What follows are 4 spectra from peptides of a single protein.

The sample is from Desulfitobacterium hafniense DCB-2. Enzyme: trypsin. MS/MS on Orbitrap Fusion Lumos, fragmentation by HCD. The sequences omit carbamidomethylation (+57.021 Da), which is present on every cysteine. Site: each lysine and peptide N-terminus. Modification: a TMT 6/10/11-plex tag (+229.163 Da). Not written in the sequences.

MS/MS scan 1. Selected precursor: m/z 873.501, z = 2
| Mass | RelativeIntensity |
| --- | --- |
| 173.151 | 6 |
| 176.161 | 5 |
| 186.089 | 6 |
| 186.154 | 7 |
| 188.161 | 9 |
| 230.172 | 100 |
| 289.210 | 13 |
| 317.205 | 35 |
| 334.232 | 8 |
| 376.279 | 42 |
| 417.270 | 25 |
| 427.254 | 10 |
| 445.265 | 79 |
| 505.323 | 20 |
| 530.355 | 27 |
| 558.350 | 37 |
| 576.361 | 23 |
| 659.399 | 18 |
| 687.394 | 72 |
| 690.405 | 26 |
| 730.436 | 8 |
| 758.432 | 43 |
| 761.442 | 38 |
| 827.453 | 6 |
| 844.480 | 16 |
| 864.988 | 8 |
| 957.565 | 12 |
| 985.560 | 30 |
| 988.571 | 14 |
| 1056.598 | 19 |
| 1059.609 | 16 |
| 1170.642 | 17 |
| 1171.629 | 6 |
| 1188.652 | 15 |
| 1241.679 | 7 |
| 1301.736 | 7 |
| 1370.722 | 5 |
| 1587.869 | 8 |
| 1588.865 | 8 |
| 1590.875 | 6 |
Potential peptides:
1) SQIEANIANAEK (prob. 0.99)
Ion assignments: 230.172: intact tag, 445.265: b2, 687.394: b4, 758.432: b5, 376.279: y1, 761.442: y5, 558.350: b3, 317.205: b1, 985.560: b7, 530.355: a3, 690.405: y4, 417.270: a2, 576.361: y3, 505.323: y2, 1056.598: b8, 659.399: a4, 1170.642: b9, 1059.609: y8, 1188.652: y9, 988.571: y7, 289.210: a1, 957.565: a7, 427.254: b2-H2O, 864.988: precursor-NH3^2, 730.436: a5, 1241.679: b10, 1301.736: y10, 1171.629: y9-NH3, 186.089: internal AN, 1370.722: b11

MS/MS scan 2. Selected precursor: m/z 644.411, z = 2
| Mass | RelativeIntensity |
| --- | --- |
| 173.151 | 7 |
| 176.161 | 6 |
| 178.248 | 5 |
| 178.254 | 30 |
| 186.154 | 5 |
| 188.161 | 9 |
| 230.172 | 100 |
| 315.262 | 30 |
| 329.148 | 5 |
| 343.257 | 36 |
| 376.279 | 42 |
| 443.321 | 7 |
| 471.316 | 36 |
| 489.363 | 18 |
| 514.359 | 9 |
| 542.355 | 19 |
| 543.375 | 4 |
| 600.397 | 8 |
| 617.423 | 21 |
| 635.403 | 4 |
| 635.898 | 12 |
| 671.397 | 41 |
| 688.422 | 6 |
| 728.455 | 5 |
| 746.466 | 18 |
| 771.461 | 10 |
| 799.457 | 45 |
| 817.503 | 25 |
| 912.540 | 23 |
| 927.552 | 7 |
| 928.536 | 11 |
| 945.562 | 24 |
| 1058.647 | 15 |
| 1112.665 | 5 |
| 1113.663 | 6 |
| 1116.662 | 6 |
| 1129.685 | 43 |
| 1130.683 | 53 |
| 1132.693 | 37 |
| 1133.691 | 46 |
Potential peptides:
1) LQAEQIK (prob. 0.99)
Ion assignments: 230.172: intact tag, 799.457: b5, 376.279: y1, 671.397: b4, 343.257: b1, 471.316: b2, 315.262: a1, 817.503: y5, 945.562: y6, 912.540: b6, 617.423: y3, 542.355: b3, 489.363: y2, 746.466: y4, 635.898: precursor-NH3^2, 928.536: y6-NH3, 771.461: a5, 514.359: a3, 600.397: y3-NH3, 927.552: y6-H2O, 443.321: a2, 728.455: y4-H2O, 329.148: internal QAE, 635.403: precursor-H2O^2

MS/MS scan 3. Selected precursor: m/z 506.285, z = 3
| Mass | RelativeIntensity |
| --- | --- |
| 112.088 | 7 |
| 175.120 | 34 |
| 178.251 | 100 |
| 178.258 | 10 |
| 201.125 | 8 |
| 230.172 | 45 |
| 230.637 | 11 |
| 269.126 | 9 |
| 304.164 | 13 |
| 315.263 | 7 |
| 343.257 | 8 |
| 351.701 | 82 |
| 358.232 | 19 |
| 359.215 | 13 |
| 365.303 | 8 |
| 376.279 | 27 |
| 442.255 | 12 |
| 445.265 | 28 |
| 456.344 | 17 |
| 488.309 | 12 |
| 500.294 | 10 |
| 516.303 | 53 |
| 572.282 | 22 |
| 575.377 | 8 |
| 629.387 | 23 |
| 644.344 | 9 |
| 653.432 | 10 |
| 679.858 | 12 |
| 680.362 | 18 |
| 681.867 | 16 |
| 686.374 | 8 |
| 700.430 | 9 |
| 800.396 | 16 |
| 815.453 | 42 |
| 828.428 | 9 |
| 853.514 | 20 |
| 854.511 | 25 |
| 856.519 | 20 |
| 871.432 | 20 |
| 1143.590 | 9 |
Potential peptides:
1) QSALADIERER (prob. 0.99)
Ion assignments: 351.701: y5^2, 516.303: b3, 230.172: intact tag, 815.453: b6, 175.120: y1, 445.265: b2, 629.387: b4, 572.282: y4-NH3, 871.432: y7-NH3, 358.232: b1, 800.396: y6-NH3, 304.164: y2, 488.309: a3, 442.255: y3-H2O, 230.637: y3^2, 700.430: b5, 112.088: immonium R-NH3

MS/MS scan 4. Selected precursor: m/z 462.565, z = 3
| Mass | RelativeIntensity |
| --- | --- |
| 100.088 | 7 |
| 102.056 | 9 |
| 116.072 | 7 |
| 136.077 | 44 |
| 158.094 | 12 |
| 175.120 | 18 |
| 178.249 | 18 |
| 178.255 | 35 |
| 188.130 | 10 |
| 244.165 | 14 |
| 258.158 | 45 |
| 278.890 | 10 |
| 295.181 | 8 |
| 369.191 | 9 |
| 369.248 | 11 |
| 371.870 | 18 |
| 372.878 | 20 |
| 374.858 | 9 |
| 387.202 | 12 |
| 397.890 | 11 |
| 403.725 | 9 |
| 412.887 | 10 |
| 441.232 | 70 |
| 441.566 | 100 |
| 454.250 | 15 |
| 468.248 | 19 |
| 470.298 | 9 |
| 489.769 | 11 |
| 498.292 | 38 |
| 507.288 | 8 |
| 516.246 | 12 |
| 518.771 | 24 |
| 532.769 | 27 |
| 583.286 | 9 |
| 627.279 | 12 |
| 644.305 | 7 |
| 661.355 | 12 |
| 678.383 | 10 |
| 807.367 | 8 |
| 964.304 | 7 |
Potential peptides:
1) REYQEEM(+15.99)R (prob. 0.99)
Ion assignments: 441.566: precursor-CH4SO^3 isotope, 441.232: precursor-CH4SO^3, 258.158: y2-CH4SO, 136.077: immonium Y, 498.292: b2-NH3, 532.769: b6^2, 468.248: b5^2, 175.120: y1, 661.355: b3-NH3, 387.202: y3-CH4SO, 516.246: y4-CH4SO, 158.094: y1-NH3, 678.383: b3, 403.725: b4^2, 102.056: immonium E, 807.367: y6-CH4SO, 644.305: y5-CH4SO

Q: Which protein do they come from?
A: ATP synthase subunit b (atpF, Q24MN7).

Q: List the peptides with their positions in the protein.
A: SQIEANIANAEK (41-52), LQAEQIK (55-61), REYQEEMR (62-69), QSALADIERER (106-116).

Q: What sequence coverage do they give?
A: 38/164 residues (23%).